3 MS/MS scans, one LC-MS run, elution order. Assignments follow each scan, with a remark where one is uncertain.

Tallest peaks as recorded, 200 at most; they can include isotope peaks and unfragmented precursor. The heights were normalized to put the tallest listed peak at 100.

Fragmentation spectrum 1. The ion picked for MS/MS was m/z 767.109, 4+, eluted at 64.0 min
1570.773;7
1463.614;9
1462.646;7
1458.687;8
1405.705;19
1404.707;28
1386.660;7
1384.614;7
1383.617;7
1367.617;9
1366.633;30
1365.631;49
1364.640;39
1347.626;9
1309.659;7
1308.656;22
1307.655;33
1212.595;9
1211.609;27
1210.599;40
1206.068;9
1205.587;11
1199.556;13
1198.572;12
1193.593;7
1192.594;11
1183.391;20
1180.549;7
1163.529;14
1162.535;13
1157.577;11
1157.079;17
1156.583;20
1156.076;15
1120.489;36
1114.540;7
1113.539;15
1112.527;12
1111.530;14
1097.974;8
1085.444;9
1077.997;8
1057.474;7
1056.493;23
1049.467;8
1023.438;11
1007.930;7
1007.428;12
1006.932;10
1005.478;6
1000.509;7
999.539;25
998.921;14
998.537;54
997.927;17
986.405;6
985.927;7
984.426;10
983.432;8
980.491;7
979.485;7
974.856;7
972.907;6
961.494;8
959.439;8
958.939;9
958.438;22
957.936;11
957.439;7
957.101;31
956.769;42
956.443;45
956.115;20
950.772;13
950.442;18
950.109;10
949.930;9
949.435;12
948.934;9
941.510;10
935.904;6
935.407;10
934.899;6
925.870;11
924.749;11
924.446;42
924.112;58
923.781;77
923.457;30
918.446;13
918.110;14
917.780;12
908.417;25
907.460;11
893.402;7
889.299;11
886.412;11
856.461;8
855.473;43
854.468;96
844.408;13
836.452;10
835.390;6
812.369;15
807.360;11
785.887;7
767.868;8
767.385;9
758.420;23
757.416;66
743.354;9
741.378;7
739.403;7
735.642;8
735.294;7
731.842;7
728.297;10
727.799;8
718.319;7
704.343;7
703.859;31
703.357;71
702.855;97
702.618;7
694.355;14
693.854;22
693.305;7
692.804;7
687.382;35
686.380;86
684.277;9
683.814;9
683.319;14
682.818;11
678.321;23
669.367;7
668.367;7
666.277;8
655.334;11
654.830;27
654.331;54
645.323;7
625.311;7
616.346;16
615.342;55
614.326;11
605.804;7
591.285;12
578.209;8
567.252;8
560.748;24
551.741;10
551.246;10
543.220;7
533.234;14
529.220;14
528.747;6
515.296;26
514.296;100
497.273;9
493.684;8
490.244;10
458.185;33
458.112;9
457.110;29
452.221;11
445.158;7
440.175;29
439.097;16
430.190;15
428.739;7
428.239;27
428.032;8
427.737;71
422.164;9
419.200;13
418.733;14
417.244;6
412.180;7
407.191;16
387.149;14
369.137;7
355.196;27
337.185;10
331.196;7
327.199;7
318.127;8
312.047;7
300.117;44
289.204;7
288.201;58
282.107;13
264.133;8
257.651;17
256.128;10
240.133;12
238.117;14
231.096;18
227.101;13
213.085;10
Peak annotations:
- 514.296: y(4)+
- 702.855: y(14)++
- 854.468: y(8)+
- 686.380: y(6)+
- 703.357: y(14)++ M+1
- 427.737: y(8)++
- 757.416: y(7)+
- 288.201: y(2)+
- 615.342: y(5)+
- 654.331: y(13)++
- 956.443: y(28)+++ M+1
- 300.117: int. PSD
- 855.473: y(8)+ M+1
- 1210.599: y(12)+
- 687.382: y(6)+ M+1
- 1307.655: y(13)+
- 458.185: int. PSDSA
- 703.859: y(14)++ M+2
- 1404.707: y(14)+
- 428.239: y(8)++ M+1
- 654.830: y(13)++ M+1
- 355.196: int. PEK
- 1211.609: y(12)+ M+1
- 515.296: y(4)+ M+1
- 758.420: y(7)+ M+1
- 1308.656: y(13)+ M+1
- 693.854: y(14)-H2O++
- 956.115: y(28)+++
- 1156.583: y(23)-H3PO4++ M+1
- 1405.705: y(14)+ M+1
- 1157.079: y(23)-H3PO4++ M+2
- 257.651: y(4)++
- 616.346: y(5)+ M+1
- 407.191: int. PPPD
- 1113.539: y(11)+
- 1156.076: y(23)-H3PO4++
- 418.733: y(8)-H2O++
- 694.355: y(14)-H2O++ M+1
- 238.117: int. SAP-H2O
- 387.149: int. PSDS
- 282.107: int. PSD-H2O
- 227.101: int. PE
- 240.133: int. PAA
- 655.334: y(13)++ M+2
- 1192.594: y(12)-H2O+
- 1157.577: y(23)-H3PO4++ M+3
- 836.452: y(8)-H2O+
- 337.185: int. PEK-H2O
- 256.128: int. SAP
- 213.085: int. PD
- 551.246: int. PPPDGS
- 497.273: y(4)-NH3+
- 1309.659: y(13)+ M+2
- 645.323: y(13)-H2O++
- 1114.540: y(11)+ M+1
- 1570.773: y(16)-H2O+
- 289.204: y(2)+ M+1
- 668.367: y(6)-H2O+
- 1193.593: y(12)-H2O+ M+1
- 605.804: y(12)++
- 739.403: y(7)-H2O+
- 428.739: y(8)++ M+2
- 785.887: y(16)-H2O++
- 417.244: y(3)+
Top hit: AQPSDSAPEKGNKS(ph)PSPPPDGSPAATPEIR
Certainty: tentative
Competing matches: AQPSDSAPEKGNKSPS(ph)PPPDGSPAATPEIR [speculative]; AQPSDS(ph)APEKGNKSPSPPPDGSPAATPEIR [speculative]; AQPS(ph)DSAPEKGNKSPSPPPDGSPAATPEIR [speculative]
These differ only in where the modification sits.

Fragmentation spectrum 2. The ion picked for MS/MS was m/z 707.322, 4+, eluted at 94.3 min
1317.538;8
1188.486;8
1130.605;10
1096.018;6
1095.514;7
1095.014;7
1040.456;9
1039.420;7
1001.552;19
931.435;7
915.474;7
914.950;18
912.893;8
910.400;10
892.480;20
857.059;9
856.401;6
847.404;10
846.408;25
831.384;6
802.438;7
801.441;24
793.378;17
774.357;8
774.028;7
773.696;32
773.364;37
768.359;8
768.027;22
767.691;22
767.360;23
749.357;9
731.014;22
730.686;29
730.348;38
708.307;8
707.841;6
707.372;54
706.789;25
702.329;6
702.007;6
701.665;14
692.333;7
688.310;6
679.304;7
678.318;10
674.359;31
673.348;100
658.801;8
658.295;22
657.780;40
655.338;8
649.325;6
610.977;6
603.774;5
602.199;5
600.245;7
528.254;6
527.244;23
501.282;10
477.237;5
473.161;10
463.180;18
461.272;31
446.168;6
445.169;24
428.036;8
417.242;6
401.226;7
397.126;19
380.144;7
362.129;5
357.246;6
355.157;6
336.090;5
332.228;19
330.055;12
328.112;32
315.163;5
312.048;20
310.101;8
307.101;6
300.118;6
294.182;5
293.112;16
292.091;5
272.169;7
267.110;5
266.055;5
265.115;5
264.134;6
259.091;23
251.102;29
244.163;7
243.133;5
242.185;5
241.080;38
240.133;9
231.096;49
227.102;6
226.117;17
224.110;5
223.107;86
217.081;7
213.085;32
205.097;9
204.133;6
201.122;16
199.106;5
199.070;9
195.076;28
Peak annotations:
- 673.348: y(6)+
- 231.096: a(2)+
- 241.080: b(2)-H2O+
- 730.348: y(20)+++
- 773.364: y(21)+++
- 773.696: y(21)+++ M+1
- 328.112: b(3)-H2O+
- 461.272: y(4)+
- 730.686: y(20)+++ M+1
- 801.441: y(7)+
- 259.091: b(2)+
- 527.244: int. PDEGK
- 1001.552: y(9)+
- 332.228: y(3)+
- 914.950: y(16)++
- 501.282: y(9)++
- 1130.605: y(10)+
- 655.338: y(6)-H2O+
- 774.357: y(21)+++ M+3
- 774.028: y(21)+++ M+2
- 1095.514: y(20)++ M+1
- 1095.014: y(20)++
- 380.144: int. ESY
- 401.226: y(7)++
- 802.438: y(7)+ M+1
- 1096.018: y(20)++ M+2
- 315.163: int. EGK
Top hit: EESYESSGEHESLTMESLKPDEGKK
Certainty: good
Competing matches: n/a
Modified residues: none
Bond coverage: 10 of 24

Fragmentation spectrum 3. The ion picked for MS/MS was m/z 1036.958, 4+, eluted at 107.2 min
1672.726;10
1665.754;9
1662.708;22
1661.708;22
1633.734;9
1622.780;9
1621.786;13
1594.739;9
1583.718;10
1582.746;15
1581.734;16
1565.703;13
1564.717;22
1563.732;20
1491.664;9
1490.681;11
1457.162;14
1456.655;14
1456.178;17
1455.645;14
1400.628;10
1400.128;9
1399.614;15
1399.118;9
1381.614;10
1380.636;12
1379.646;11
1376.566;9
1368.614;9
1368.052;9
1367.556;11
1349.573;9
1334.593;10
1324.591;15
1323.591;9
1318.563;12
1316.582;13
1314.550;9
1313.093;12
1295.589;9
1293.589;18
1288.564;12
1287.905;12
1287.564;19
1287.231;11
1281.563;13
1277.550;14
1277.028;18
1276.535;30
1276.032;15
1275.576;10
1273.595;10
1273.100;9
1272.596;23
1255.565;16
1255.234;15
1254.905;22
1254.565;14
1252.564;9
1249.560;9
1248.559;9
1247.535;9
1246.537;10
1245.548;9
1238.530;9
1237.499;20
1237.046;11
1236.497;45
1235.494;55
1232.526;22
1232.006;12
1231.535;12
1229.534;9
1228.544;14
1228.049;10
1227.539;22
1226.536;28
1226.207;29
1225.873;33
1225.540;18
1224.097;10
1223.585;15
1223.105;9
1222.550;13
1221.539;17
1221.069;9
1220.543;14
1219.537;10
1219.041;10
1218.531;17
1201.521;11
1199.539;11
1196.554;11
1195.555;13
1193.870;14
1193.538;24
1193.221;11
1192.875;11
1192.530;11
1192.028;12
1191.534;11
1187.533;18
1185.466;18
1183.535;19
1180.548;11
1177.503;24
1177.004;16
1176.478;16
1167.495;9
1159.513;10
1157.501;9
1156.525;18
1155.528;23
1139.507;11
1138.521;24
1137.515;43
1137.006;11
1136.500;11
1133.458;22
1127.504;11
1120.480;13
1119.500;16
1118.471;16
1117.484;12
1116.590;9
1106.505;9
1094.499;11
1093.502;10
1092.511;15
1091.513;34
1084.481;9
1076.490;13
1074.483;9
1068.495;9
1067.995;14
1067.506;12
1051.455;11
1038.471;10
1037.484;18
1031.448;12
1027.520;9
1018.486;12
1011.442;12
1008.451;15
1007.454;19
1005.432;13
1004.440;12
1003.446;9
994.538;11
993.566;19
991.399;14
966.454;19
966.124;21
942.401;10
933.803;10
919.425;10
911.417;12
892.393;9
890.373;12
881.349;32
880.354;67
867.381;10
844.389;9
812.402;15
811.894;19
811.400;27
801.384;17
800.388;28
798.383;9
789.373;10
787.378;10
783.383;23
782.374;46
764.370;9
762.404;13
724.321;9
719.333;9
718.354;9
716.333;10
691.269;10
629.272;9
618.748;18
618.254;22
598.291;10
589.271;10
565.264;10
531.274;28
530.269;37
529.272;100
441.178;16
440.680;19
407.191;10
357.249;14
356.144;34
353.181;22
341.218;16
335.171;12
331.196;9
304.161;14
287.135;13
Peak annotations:
- 529.272: y(4)+
- 880.354: y(7)+
- 1235.494: y(10)+
- 782.374: y(7)-H3PO4+
- 1236.497: y(10)+ M+1
- 1137.515: y(10)-H3PO4+
- 356.144: int. PEE
- 1225.873: y(33)+++ M+1
- 881.349: y(7)+ M+1
- 1276.535: y(22)++ M+1
- 1226.207: y(33)+++ M+2
- 1226.536: y(33)+++ M+3
- 1138.521: y(10)-H3PO4+ M+1
- 783.383: y(7)-H3PO4+ M+1
- 353.181: int. SPPA
- 1254.905: y(34)+++ M+1
- 1661.708: y(14)+
- 1662.708: y(14)+ M+1
- 618.254: y(10)++
- 1237.499: y(10)+ M+2
- 1563.732: y(14)-H3PO4+
- 440.680: y(7)++
- 1225.540: y(33)+++
- 1293.589: b(13)+
- 1277.028: y(22)++ M+2
- 1176.478: y(20)++
- 1255.565: y(34)+++ M+3
- 441.178: y(7)++ M+1
- 1255.234: y(34)+++ M+2
- 1276.032: y(22)++
- 1399.614: b(27)++ M+1
- 304.161: y(2)+
- 1254.565: y(34)+++
- 1455.645: b(28)++
- 991.399: y(8)-H2O+
- 287.135: b(3)+
- 1192.028: y(21)-H3PO4++ M+1
- 911.417: y(8)-H3PO4+
- 1232.006: y(21)-NH3++
- 1380.636: b(14)+
- 1127.504: y(20)-H3PO4++
- 1192.530: y(21)-H3PO4++ M+2
- 1051.455: y(18)++
- 1191.534: y(21)-H3PO4++
- 1379.646: y(12)-H3PO4+
- 1275.576: b(13)-H2O+
- 789.373: b(16)-NH3++
- 1334.593: b(26)++
- 1672.726: b(32)-H2O++
- 598.291: y(5)-H3PO4+
- 1238.530: b(35)+++
- 719.333: b(8)-NH3+
- 1594.739: b(16)+
- 1167.495: y(20)-H2O++
- 718.354: b(8)-H2O+
- 1323.591: y(23)-H2O++
- 1399.118: b(27)++
Top hit: ASQPSPPAHEAGYSTLAQSYTSDHPSELPEEPSS(ph)PQER
Certainty: fair
Competing matches: ASQPSPPAHEAGYSTLAQSYTSDHPSELPEEPS(ph)SPQER [speculative]
These differ only in where the modification sits.

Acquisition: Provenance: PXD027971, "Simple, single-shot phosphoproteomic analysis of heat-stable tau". The study's record names Macaca mulatta and Rattus norvegicus. Peptides were generated by digestion with trypsin. Instrument | Q Exactive.